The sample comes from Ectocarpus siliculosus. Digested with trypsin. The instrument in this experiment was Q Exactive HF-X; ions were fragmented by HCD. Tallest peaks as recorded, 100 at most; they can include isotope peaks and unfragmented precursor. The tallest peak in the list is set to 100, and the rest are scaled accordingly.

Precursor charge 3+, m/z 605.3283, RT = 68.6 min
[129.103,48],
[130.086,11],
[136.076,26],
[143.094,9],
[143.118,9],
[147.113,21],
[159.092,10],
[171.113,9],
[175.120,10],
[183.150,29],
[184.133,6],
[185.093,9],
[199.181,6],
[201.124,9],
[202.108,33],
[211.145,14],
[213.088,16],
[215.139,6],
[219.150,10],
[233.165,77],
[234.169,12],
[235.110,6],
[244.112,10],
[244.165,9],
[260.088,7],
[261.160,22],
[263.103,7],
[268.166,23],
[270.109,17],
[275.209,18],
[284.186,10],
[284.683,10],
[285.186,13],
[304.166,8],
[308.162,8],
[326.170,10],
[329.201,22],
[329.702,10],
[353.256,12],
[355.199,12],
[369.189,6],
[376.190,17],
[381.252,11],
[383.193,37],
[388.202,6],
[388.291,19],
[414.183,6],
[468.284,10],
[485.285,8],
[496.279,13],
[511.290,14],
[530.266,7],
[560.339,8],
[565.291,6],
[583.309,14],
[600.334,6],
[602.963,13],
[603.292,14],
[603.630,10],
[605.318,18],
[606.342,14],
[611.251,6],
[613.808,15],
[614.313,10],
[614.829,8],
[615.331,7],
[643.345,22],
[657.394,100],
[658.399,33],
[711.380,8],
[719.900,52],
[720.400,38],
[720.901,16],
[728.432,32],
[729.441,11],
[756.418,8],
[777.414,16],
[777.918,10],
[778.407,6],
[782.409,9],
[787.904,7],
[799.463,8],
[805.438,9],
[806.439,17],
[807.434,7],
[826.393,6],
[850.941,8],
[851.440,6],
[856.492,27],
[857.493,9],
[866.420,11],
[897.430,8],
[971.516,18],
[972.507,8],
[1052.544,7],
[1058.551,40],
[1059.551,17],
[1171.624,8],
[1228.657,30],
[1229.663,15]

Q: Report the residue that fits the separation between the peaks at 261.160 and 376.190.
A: The interval measures 115.030 and matches aspartate (D), residue mass 115.027.

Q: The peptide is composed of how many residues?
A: Residue count: 18.

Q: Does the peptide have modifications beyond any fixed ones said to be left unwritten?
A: No, none.

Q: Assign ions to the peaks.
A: 129.103 y(1)-H2O, 130.086 y(1)-NH3, 143.118 LG-CO internal, 147.113 y(1), 171.113 LG internal, 183.150 PL-CO internal, 185.093 DP-CO internal, 201.124 LS internal, 211.145 PL internal, 213.088 DP internal, 233.165 a(2), 234.169 a(2) iso1, 235.110 FD-CO internal, 260.088 SDG internal, 261.160 b(2), 263.103 FD internal, 268.166 PLG internal, 270.109 PGD internal, 275.209 y(2), 326.170 DPL internal, 329.201 y(6)²⁺, 329.702 y(6)²⁺ iso1, 376.190 b(3), 381.252 PLGL internal, 383.193 DPLG internal, 388.291 y(3), 468.284 PLGLS internal, 511.290 PGDIK internal, 560.339 y(5), 583.309 PLGLSD internal, 614.829 y(13)²⁺, 615.331 y(13)²⁺ iso1, 643.345 b(6), 657.394 y(6), 658.399 y(6) iso1, 711.380 y(15)-NH3²⁺, 719.900 y(15)²⁺, 720.400 y(15)²⁺ iso1, 720.901 y(15)²⁺ iso2, 728.432 y(7), 729.441 y(7) iso1, 777.414 y(16)²⁺, 777.918 y(16)²⁺ iso1, 799.463 y(8), 850.941 y(17)²⁺, 851.440 y(17)²⁺ iso1, 856.492 y(9), 857.493 y(9) iso1, 971.516 y(10), 1058.551 y(11), 1059.551 y(11) iso1, 1171.624 y(12), 1228.657 y(13), 1229.663 y(13) iso1

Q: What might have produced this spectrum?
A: IFDPLGLSDGAAPGDIKK (confident, 99%)

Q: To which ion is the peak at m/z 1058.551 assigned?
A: m/z 1058.551 is due to y(11), that is, the last 11 residues (SDGAAPGDIKK), charge 1+.

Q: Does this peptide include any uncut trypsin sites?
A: Missed cleavages: 1; C-terminal to K17.

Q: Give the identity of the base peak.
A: What appears at m/z 657.394 is y(6), namely the last 6 residues (PGDIKK), charge 1+.

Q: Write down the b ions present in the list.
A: b2, b3 and b6.